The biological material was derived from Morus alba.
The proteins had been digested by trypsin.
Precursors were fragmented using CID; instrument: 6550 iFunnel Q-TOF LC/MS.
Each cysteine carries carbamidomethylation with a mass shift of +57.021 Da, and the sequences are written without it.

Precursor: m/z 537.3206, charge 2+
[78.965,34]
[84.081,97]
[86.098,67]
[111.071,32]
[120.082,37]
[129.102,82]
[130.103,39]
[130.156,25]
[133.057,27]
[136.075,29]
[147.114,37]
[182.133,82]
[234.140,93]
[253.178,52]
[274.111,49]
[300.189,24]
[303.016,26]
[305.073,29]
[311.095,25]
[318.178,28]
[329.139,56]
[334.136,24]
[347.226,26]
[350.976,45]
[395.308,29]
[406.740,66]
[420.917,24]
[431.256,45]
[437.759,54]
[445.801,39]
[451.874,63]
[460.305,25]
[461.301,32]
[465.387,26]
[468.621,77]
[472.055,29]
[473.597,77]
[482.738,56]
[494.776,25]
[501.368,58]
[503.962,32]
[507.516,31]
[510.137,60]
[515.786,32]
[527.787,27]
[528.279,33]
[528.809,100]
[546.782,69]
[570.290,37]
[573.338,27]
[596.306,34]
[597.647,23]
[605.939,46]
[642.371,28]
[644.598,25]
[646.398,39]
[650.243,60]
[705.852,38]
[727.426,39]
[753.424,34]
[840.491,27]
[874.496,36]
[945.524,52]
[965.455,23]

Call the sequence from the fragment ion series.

For precursor m/z 537.3206 and charge 2+: neutral mass 1072.627 Da.

The y series is read from the C-terminus and starts from water plus a proton (19.018):
y1 147.114: +128.096 = K
y2 234.140: +87.026 = S
y3 347.226: +113.086 = L/I
y4 460.305: +113.079 = L/I
y5 646.398: +186.093 = W
y7 874.496: +228.098 = tentatively D + L/I, or E + V, or M + P, or N + N, order unknown
y8 945.524: +71.028 = A
Last y ion to whole peptide (MH+): 128.11 = K

For the b series, read from the N-terminus and start from a proton (1.007):
b? 727.426: +726.419 = a gap, not read here
b? 840.491: +113.065 = L/I
The whole peptide (MH+ - H2O) lies 215.13 above the last b ion, matching tentatively K + S, order unknown

Partial sequence: KA(228.098 Da)WLLSK. Mass does not tell L from I, so L stands for either.

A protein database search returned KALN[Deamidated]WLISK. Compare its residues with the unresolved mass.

The gap of 228.098 is LN[Deamidated], calculated 228.111.
Whole peptide: calculated 1072.628 Da, measured 1072.627.

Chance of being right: 0.98
Assignments: imm(K-NH3) at 84.081, imm(L/I) at 86.098, y1-H2O at 129.102, y1 at 147.114, y2 at 234.140, y3 at 347.226, y7 2+ at 437.759, y4 at 460.305, parent-NH3 2+ at 528.809, b5-H2O at 596.306, y5 at 646.398, b6 at 727.426, b7 at 840.491, y7 at 874.496, y8 at 945.524